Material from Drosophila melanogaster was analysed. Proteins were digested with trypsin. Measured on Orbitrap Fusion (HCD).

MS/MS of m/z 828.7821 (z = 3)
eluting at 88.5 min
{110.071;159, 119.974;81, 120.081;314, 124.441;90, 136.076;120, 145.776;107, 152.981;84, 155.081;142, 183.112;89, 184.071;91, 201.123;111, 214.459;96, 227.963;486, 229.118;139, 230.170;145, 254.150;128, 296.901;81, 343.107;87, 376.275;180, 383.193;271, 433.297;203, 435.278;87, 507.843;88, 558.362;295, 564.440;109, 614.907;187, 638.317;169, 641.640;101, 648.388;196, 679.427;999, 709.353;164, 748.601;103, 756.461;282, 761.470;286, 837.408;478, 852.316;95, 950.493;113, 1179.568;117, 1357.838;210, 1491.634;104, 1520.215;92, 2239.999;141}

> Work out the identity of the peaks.
b5 837.408
Imm-F 120.081
y5 761.470
y2 433.297
y4 648.388
y1 376.275
b3 638.317
b4 709.353
whole tag 230.170
Imm-Y 136.076
b8 1179.568
b6 950.493

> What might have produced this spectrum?
[TMT6plex]-MNYAQLNDFGNLIISQGK[TMT6plex], 0.99

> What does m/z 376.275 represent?
At m/z 376.275 the ion is y1, which denotes the last residue (K), charge 1+.

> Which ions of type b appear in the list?
b3, b4, b5, b6 and b8.

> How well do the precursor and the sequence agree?
The theoretical value, m/z 828.7822, yields a relative error of -0.1 ppm.

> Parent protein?
AGO2 (E5KZ94), residues 435 to 452.